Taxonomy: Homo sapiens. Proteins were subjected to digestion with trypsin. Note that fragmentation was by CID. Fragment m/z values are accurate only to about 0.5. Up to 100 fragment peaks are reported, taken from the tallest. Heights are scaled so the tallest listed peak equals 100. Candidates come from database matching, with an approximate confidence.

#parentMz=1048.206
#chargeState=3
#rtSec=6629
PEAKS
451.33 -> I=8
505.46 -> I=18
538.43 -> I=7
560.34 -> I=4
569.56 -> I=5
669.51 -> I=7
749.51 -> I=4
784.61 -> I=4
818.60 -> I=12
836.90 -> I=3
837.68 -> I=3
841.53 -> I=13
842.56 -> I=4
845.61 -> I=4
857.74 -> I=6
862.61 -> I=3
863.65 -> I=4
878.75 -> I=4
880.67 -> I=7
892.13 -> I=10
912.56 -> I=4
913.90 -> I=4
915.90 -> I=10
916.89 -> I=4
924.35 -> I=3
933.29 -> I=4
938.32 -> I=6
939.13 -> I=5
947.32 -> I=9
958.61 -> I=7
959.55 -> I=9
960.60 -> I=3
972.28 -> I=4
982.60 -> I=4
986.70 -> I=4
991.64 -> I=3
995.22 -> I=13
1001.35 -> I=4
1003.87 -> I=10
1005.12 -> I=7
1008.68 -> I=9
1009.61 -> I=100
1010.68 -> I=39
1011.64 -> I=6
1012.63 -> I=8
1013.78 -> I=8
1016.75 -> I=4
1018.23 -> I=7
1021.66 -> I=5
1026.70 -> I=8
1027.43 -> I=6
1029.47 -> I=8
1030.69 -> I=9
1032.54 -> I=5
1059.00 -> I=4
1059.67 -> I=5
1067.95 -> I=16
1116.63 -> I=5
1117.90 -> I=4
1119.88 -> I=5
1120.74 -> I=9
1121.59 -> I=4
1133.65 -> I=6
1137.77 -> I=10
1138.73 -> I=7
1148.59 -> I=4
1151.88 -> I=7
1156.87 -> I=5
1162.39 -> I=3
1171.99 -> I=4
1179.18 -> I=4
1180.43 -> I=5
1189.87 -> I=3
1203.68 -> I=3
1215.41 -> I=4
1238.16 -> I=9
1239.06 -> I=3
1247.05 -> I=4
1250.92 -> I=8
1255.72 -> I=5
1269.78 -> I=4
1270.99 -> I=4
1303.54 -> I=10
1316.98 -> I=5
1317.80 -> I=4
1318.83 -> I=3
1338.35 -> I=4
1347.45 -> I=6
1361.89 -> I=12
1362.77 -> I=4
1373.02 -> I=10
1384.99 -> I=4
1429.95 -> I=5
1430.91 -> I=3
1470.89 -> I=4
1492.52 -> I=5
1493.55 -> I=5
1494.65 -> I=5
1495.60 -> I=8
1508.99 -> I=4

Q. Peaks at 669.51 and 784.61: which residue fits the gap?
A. A gap of 115.10 fits aspartate (D), residue mass 115.03.

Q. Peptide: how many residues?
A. The peptide is 26 residues long.

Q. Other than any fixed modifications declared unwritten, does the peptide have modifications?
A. Yes, the peptide bears oxidation on M7 and a TMTpro tag on K26.

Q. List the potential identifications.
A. NRQEGLM(+15.99)IASSLLNEGYLQPAGDMSK(+304.21) - 0.99

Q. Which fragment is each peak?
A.
- 451.33: y1
- 505.46: y7²⁺
- 538.43: y2
- 669.51: y3
- 784.61: y4
- 841.53: y5
- 842.56: y5 M+1
- 845.61: b7
- 912.56: y6
- 947.32: b17²⁺
- 958.61: b8
- 991.64: y7-H2O
- 1003.87: b18²⁺
- 1009.61: y7
- 1010.68: y7 M+1
- 1029.47: b9
- 1067.95: b19²⁺
- 1116.63: b10
- 1120.74: y8-NH3
- 1121.59: y8-NH3 M+1
- 1137.77: y8
- 1138.73: y8 M+1
- 1203.68: b11
- 1303.54: b24²⁺
- 1373.02: y23²⁺
- 1429.95: b13
- 1430.91: b13 M+1
- 1470.89: y11

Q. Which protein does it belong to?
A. Pleckstrin (PLEK, P08567), residues 173 to 198.

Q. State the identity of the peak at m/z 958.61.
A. m/z 958.61 is labelled b8, which refers to the first 8 residues (NRQEGLMI), charge 1+.

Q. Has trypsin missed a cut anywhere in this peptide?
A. 1, namely after R2.

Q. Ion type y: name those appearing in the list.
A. y1, y2, y3, y4, y5, y6, y7, y8, y11 and y23.